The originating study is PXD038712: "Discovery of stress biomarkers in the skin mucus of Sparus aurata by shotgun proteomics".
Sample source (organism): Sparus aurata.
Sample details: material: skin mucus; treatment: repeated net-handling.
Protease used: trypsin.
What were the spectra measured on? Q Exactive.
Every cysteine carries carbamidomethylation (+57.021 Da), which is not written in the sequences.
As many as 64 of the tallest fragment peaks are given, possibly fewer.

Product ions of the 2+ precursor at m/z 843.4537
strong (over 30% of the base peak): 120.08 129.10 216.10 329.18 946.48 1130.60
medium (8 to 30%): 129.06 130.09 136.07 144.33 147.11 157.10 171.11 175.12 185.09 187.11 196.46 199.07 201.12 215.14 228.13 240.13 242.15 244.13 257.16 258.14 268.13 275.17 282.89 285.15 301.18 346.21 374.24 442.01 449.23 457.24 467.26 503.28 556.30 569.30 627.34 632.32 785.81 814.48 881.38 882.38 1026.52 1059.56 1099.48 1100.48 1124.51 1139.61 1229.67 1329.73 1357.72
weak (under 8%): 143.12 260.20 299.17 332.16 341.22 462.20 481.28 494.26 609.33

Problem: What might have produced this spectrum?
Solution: TNIQVALSQVEEVQK 99%

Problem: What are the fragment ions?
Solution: 147.11 -> y1; 275.17 -> y2; 374.24 -> y3; 503.28 -> y4; 632.32 -> y5; 946.48 -> y8; 1059.56 -> y9; 1130.60 -> y10; 1229.67 -> y11; 1357.72 -> y12; 216.10 -> b2; 329.18 -> b3; 457.24 -> b4; 556.30 -> b5; 627.34 -> b6; 129.10 -> y1-H2O; 130.09 -> y1-NH3; 257.16 -> y2-H2O; 258.14 -> y2-NH3; 199.07 -> b2-NH3; 609.33 -> b6-H2O; 301.18 -> a3; 143.12 -> internal VA-CO; 171.11 -> internal VA; 201.12 -> internal LS; 228.13 -> internal NI; 242.15 -> internal IQ; 299.17 -> internal QVA; 341.22 -> internal IQV

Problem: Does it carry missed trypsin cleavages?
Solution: No missed cleavages.